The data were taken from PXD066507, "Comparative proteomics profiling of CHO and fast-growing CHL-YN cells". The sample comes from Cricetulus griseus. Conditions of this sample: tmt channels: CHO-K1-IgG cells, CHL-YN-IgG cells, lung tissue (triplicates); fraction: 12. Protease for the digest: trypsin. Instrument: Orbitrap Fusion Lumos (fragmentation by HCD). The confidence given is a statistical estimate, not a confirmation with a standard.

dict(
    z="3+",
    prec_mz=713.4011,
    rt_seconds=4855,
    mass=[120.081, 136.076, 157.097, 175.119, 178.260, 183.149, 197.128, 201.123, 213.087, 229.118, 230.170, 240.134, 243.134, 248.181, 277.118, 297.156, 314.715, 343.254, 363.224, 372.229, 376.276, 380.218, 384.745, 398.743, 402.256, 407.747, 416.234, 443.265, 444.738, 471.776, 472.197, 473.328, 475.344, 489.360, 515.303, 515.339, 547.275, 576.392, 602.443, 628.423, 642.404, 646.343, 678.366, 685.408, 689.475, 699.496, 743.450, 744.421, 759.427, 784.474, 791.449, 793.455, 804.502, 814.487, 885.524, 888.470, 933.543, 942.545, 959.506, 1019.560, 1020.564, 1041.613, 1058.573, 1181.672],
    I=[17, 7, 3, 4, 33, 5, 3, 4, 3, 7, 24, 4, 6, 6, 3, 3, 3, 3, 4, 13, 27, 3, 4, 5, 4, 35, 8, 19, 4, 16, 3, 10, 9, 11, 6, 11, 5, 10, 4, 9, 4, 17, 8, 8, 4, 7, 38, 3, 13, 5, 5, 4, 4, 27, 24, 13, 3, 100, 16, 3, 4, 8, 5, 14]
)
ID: [+229.1629]-ADMVIEAVFEDLTVK[+229.1629] (99%)
Elemental formula: C91[13C]8H162N18[15N]2O29S; Calculated mass: 2137.1746 Da; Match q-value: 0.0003; Protein: Trifunctional enzyme subunit alpha, mitochondrial (Hadha, G3GXQ3); Species: Cricetulus griseus; Stretches of unproven order: A1-D2
Labelled peaks: immonium F at 120.081 | whole tag at 230.170 | y1 at 376.276 | b2 at 416.234 | y2 at 475.344 | b3 at 547.275 | y3 at 576.392 | b4 at 646.343 | y4 at 689.475 | b5 at 759.427 | y5 at 804.502 | b6 at 888.470 | y6 at 933.543 | b7 at 959.506 | b8 at 1058.573